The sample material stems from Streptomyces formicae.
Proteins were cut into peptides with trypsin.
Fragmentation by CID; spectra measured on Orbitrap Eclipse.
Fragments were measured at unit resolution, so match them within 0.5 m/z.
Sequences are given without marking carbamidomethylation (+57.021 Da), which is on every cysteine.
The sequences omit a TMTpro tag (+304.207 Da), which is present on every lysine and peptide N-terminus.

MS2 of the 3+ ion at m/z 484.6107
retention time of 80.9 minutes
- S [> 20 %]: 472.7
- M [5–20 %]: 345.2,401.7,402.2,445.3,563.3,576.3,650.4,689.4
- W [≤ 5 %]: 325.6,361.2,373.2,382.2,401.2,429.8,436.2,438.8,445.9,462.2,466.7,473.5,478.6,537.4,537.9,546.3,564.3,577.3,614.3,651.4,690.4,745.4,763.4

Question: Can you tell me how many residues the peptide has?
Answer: Residues: 10.

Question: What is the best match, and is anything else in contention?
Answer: AAELLSTTWR (0.99)

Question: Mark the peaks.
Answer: 361.2 = y2 | 462.2 = y3 | 563.3 = y4 | 650.4 = y5 | 763.4 = y6 | 382.2 = y6^2 | 576.3 = b3 | 689.4 = b4 | 401.7 = b5^2 | 445.3 = b6^2 | 537.4 = b8-H2O^2 | 564.3 = y4 isotope | 577.3 = b3 isotope | 651.4 = y5 isotope | 690.4 = b4 isotope